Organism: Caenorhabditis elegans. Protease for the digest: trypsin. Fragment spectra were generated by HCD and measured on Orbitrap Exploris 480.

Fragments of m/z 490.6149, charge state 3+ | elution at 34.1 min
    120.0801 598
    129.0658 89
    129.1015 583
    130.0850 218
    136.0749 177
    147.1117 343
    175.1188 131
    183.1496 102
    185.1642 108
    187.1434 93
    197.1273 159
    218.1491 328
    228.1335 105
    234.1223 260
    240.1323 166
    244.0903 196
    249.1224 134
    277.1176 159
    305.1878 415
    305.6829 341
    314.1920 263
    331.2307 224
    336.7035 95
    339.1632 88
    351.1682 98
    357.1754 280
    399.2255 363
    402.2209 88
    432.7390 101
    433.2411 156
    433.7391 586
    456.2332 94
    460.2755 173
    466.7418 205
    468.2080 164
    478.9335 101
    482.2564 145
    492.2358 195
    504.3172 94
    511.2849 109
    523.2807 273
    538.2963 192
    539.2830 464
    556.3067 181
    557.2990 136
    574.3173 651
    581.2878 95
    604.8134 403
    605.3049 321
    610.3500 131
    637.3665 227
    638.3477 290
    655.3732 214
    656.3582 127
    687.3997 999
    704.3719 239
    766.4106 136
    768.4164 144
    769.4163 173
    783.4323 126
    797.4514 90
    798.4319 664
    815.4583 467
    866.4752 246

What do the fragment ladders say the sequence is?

Precursor m/z 490.6149 at 3+ works out to 1468.823 Da neutral mass.

y series, read from the C-terminus, beginning at water plus a proton (19.018):
y1 147.1117: +128.0939 = K
y2 218.1491: +71.0374 = A
y3 331.2307: +113.0816 = L/I
y4 460.2755: +129.0448 = E
y5 574.3173: +114.0418 = N
y6 687.3997: +113.0824 = L/I
y7 815.4583: +128.0586 = Q
The whole peptide (MH+) lies 654.37 above the last y ion, matching a stretch of undetermined residues

We read the b series from the N-terminus, starting from a proton (1.007):
b? 556.3067: +555.2994 = a stretch of undetermined residues
b? 655.3732: +99.0665 = V
b? 783.4323: +128.0591 = Q

These singly charged ions give only part of the sequence: (555.2994 Da)VQLNELAK. Read L as L or I.

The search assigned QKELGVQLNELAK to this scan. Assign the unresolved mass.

Gap 555.2994 -> QKELG (555.302)
Calculated mass 1468.825 Da; observed 1468.823 Da.

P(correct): 99%
Labelled peaks:
120.08	b2-H2O^2
129.10	y1-H2O
130.09	y1-NH3
147.11	y1
218.15	y2
228.13	int VQ
240.13	b2-NH3
244.09	int NE
331.23	y3
339.16	int LNE-H2O
357.18	int LNE
399.23	y7-H2O^2
460.28	y4
482.26	b4-NH3
538.30	b5-H2O
539.28	b5-NH3
556.31	b5
574.32	y5
637.37	b6-H2O
638.35	b6-NH3
655.37	b6
687.40	y6
766.41	b7-NH3
783.43	b7
797.45	y7-H2O
798.43	y7-NH3
815.46	y7